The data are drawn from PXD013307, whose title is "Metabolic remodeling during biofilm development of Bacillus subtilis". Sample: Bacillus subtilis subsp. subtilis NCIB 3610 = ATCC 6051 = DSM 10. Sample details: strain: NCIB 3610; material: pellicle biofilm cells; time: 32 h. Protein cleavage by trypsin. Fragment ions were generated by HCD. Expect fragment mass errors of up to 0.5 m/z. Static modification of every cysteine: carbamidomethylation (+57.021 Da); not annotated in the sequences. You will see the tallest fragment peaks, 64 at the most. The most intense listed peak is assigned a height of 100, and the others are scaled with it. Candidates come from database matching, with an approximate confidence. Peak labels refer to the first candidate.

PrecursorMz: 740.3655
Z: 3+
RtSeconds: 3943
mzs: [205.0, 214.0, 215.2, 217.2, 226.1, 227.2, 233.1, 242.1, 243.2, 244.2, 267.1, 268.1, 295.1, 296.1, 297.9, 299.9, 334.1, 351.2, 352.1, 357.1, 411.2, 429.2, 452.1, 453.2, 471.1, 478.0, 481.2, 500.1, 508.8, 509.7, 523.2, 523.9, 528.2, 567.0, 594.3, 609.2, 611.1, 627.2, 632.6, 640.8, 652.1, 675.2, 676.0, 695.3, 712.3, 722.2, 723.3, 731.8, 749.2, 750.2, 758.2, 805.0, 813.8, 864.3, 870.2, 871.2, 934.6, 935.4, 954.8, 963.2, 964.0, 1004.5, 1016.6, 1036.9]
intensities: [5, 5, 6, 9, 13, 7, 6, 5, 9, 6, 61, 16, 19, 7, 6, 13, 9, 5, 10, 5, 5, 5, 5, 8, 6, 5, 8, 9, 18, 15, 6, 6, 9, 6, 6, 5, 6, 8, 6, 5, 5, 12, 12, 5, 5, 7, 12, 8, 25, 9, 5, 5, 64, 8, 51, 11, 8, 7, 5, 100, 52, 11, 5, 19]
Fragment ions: 1016.6 -> y8; 508.8 -> y8^2+; 675.2 -> y11^2+; 813.8 -> y13^2+; 934.6 -> y15^2+; 963.2 -> y16^2+; 1036.9 -> y17^2+; 295.1 -> b2; 352.1 -> b3; 481.2 -> b4; 594.3 -> b5; 528.2 -> y4-NH3; 334.1 -> b3-H2O; 267.1 -> a2; 453.2 -> a4; 723.3 -> b6-H2O or b12^2+; 870.2 -> y14^2+ or b7
Plausible peptides:
1) FFGEIFESMDQLTETLRR, strong
PTMs: none
Molecular formula: C99H151N25O31S
Calculated monoisotopic mass: 2218.0729 Da
Cleavages seen: 7 of 17
Protein match: Sensor histidine kinase YvrG (yvrG, O34989)
Order not fixed by the main ion series: F6-E7, S8-D10, Q11-R18